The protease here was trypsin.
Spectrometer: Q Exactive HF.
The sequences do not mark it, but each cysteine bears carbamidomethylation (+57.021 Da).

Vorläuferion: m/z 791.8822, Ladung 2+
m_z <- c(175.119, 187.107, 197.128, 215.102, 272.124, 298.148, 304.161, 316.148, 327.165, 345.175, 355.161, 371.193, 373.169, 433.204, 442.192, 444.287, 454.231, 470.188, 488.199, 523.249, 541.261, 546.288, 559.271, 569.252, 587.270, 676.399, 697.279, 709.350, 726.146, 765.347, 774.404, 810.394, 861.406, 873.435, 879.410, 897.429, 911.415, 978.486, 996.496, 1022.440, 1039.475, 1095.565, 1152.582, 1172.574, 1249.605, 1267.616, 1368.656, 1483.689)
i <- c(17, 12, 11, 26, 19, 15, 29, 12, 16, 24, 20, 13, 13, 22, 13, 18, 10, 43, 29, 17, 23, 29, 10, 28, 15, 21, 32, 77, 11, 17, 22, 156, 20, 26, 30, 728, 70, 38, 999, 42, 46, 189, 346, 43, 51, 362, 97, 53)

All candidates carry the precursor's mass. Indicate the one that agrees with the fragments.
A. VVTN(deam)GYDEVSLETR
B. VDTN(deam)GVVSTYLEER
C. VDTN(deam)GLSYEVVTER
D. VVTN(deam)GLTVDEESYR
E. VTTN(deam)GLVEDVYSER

B
Totals of matched b and y ions: 2 for A, 17 for B, 10 for C, 2 for D and 3 for E.

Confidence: very high, 99%
Peaks accounted for: 175.119 is y1, 187.107 is a2, 215.102 is b2, 272.124 is int. N(deam)GV, 304.161 is y2, 316.148 is b3, 371.193 is int. N(deam)GVV, 373.169 is int. TN(deam)GV, 433.204 is y3, 470.188 is b5-H2O, 488.199 is b5, 546.288 is y4, 559.271 is a6, 569.252 is b6-H2O, 587.270 is b6, 709.350 is y5, 810.394 is y6, 897.429 is y7, 978.486 is y8-H2O, 996.496 is y8, 1095.565 is y9, 1152.582 is y10, 1249.605 is y11-H2O, 1267.616 is y11, 1368.656 is y12, 1483.689 is y13